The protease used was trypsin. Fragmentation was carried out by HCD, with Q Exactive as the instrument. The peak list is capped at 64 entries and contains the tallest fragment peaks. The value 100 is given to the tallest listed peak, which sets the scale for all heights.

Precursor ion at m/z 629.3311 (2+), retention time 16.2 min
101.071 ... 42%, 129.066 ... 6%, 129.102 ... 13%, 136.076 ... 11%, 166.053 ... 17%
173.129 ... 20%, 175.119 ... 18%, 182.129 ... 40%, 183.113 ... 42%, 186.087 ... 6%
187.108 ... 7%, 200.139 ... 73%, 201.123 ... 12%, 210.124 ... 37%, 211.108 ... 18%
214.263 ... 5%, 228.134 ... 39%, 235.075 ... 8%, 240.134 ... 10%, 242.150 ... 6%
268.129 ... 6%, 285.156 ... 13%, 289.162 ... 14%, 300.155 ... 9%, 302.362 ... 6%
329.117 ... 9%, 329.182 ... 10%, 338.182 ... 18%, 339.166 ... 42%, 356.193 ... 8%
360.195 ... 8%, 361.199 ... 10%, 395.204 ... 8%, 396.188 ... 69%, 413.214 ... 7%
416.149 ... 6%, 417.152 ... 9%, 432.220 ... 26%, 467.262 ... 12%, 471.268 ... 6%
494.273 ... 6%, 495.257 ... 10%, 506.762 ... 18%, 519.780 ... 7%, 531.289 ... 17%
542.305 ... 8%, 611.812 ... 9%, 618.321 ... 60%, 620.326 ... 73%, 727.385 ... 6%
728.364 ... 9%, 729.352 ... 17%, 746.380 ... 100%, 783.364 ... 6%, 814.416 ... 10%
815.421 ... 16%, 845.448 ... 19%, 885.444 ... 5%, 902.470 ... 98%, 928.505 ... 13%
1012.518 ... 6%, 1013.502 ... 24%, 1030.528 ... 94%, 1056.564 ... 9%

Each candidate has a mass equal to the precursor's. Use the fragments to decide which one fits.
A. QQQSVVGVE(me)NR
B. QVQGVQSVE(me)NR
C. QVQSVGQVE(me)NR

The answer is B.

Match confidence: 90%
Marked peaks: y1 175.119 | y2 289.162 | y3 432.220 | y4 531.289 | y5 618.321 | y6 746.380 | y7 845.448 | y8 902.470 | y9 1030.528 | b2 228.134 | b3 356.193 | b4 413.214 | y6-H2O 728.364 | y6-NH3 729.352 | y8-NH3 885.444 | y9-H2O 1012.518 | y9-NH3 1013.502 | y9-H2O^2 506.762 | b2-H2O 210.124 | b2-NH3 211.108 | b3-H2O 338.182 | b3-NH3 339.166 | b4-H2O 395.204 | b4-NH3 396.188 | b5-H2O 494.273 | b5-NH3 495.257 | a1 101.071 | a2 200.139 | precursor-H2O^2 620.326 | internal QG 186.087 | internal SV 187.108 | internal VQG 285.156